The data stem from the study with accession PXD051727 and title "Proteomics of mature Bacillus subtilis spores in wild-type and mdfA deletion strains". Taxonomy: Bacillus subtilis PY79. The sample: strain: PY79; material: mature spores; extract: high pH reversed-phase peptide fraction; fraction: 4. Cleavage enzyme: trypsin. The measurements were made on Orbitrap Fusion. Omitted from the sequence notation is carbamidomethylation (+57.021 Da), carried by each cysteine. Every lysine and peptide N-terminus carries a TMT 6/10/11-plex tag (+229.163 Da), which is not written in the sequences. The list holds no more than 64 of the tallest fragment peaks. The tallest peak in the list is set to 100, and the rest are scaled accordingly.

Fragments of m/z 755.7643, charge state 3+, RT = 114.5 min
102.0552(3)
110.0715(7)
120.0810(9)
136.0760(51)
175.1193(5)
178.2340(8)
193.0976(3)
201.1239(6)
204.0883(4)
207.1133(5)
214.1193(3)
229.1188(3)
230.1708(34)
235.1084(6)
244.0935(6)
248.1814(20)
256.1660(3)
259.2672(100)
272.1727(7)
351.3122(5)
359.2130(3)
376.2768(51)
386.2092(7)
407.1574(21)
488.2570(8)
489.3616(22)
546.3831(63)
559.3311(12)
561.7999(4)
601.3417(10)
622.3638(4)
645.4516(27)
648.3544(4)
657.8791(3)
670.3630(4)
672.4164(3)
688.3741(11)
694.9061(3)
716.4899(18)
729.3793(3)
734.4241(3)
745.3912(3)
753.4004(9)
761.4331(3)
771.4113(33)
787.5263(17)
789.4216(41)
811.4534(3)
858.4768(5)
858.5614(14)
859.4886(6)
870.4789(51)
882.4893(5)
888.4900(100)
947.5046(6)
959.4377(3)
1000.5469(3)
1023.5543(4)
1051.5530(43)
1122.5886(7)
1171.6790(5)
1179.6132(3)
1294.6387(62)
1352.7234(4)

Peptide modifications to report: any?
No, there is none to report.

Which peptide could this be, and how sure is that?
{"EEISTVYAGDIAAAVGLK": 0.99}

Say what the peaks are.
376.2768 -> y1+, 489.3616 -> y2+, 546.3831 -> y3+, 645.4516 -> y4+, 716.4899 -> y5+, 787.5263 -> y6+, 858.5614 -> y7+, 359.2130 -> b1+, 488.2570 -> b2+, 601.3417 -> b3+, 688.3741 -> b4+, 789.4216 -> b5+, 888.4900 -> b6+, 1051.5530 -> b7+, 1122.5886 -> b8+, 1179.6132 -> b9+, 1294.6387 -> b10+, 670.3630 -> b4-H2O+, 771.4113 -> b5-H2O+, 870.4789 -> b6-H2O+, 1023.5543 -> a7+, 201.1239 -> internal IS, 207.1133 -> internal YA-CO, 214.1193 -> internal AAA, 229.1188 -> internal DI, 235.1084 -> internal YA, 244.0935 -> internal AGD, 256.1660 -> internal IAA, 407.1574 -> internal YAGD, 102.0552 -> immonium E, 136.0760 -> immonium Y, 230.1708 -> tag ion

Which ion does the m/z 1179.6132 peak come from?
m/z 1179.6132 represents b9+, namely the first 9 residues (EEISTVYAG), charge 1+.

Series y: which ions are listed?
y1, y2, y3, y4, y5, y6 and y7.